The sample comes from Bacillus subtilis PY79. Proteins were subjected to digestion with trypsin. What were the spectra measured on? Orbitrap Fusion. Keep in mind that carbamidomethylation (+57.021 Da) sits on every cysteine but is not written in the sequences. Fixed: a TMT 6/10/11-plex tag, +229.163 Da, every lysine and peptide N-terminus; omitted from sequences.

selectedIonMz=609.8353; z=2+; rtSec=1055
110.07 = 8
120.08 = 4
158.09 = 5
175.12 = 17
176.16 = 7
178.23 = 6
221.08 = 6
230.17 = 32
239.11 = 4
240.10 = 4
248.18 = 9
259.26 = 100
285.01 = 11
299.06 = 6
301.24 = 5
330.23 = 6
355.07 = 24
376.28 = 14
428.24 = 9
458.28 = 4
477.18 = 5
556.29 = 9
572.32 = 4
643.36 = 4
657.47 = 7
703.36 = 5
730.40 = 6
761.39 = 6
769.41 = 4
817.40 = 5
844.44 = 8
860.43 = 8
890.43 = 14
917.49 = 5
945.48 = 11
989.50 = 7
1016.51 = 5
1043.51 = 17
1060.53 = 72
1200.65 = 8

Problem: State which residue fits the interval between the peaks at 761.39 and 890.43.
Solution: Here the gap is 129.04, a match for glutamate (E) with its residue mass of 129.04.

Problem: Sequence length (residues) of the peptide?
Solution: The peptide is 10 residues long.

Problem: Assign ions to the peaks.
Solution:
  175.12 y1 +R
  761.39 y8
  890.43 y9 +E
  458.28 b2 +VE
  572.32 b3 +N
  643.36 b4 +A
  730.40 b5 +S
  844.44 b7 +GG
  945.48 b8 +T
  158.09 y1-NH3
  769.41 b6-H2O
  301.24 a1
  917.49 a8
  230.17 tag ion

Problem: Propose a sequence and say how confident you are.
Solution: VENASGGTVR
Est. probability: 99%
Other candidates: -

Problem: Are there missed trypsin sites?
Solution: No site was missed.

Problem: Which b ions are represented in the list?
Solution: b2, b3, b4, b5, b7 and b8.

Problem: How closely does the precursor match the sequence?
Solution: Compared with the calculated m/z (609.8356), the error amounts to -0.5 ppm.